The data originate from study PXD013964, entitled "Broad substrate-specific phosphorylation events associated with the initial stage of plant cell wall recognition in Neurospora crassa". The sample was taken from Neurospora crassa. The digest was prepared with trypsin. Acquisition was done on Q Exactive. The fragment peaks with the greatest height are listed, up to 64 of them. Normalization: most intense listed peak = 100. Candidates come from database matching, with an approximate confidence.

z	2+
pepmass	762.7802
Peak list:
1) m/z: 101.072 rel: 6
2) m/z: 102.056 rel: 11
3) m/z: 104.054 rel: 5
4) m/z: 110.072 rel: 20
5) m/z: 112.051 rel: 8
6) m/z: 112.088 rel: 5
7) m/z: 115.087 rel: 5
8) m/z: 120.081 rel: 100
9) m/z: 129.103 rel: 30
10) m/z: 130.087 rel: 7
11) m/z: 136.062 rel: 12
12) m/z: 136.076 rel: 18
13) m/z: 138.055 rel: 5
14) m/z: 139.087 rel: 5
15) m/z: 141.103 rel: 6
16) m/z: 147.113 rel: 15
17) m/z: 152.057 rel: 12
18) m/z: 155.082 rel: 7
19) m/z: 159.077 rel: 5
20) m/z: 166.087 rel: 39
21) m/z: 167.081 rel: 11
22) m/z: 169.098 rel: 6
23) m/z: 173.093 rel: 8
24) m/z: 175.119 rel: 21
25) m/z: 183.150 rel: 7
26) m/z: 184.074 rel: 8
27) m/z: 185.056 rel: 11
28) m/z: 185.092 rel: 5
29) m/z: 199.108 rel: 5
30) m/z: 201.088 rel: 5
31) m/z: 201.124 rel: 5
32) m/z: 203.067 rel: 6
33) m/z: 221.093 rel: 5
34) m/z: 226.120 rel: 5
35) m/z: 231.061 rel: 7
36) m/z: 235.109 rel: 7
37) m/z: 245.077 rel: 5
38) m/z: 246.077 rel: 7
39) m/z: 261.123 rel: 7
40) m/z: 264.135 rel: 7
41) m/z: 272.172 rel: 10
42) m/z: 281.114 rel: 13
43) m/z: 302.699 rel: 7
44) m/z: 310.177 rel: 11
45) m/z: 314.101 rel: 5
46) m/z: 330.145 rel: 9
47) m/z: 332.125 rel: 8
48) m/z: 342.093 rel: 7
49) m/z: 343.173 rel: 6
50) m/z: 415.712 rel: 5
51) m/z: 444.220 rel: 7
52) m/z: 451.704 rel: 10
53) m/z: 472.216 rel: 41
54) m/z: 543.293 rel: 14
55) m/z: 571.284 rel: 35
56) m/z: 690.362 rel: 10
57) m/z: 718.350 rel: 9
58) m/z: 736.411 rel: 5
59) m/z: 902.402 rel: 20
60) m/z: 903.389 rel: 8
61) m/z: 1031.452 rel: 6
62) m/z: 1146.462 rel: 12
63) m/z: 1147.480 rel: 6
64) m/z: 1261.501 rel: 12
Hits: {"RGEEVFS(ph)DEDDF": "99%"}
Calculated mass: 1523.5453 Da
Intensity explained: 50%
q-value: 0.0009
Protein: Elongation factor 3 (NCU07922, Q7S9Z6)
Protein's organism: Neurospora crassa
Neutral mass: 1523.546 Da
Order taken from the database: R1-E3, S7-D10
Assignments:
166.087	y1
281.114	y2
343.173	b3
472.216	b4
571.284	b5
718.350	b6
902.402	b8-H3PO4
451.704	b8-H3PO4 2+
1031.452	b9-H3PO4
1146.462	b10-H3PO4
1261.501	b11-H3PO4
444.220	a4
543.293	a5
690.362	a6
203.067	int. DD-CO
231.061	int. DD
245.077	int. DE
102.056	E immonium
112.088	R-NH3 immonium
120.081	F immonium